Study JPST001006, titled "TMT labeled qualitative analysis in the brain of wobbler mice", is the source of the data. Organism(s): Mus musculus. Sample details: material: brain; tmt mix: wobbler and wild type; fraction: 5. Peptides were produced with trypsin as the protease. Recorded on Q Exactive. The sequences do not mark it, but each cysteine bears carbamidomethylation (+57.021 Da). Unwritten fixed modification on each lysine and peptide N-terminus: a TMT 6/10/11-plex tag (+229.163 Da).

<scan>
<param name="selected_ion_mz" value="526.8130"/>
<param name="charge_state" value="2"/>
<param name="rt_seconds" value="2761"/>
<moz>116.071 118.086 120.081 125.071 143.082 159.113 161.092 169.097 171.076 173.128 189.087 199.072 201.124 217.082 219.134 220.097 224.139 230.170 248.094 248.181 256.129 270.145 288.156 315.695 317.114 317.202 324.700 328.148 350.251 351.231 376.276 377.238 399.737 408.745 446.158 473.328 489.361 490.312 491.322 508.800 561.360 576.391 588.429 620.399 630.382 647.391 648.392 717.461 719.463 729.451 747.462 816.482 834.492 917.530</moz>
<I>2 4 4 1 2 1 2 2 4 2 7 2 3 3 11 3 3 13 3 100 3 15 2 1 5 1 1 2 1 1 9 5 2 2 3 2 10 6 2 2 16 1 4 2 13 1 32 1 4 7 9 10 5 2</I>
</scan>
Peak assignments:
- 118.09: y1+
- 120.08: immonium F
- 201.12: y2-H2O+
- 219.13: y2+
- 230.17: cleaved tag
- 288.16: y3-H2O+
- 377.24: b1+
- 561.36: b3+
- 620.40: a4+
- 630.38: b4-H2O+
- 648.39: b4+
- 719.46: a5+
- 729.45: b5-H2O+
- 747.46: b5+
- 816.48: b6-H2O+
- 834.49: b6+
- 917.53: b7-H2O+
Rank 1: FLASVSTV - uncertain, 50% / FIASVSTV - uncertain, 50%
Mass alone cannot separate the I and L versions.
Precursor neutral mass: 1051.611 Da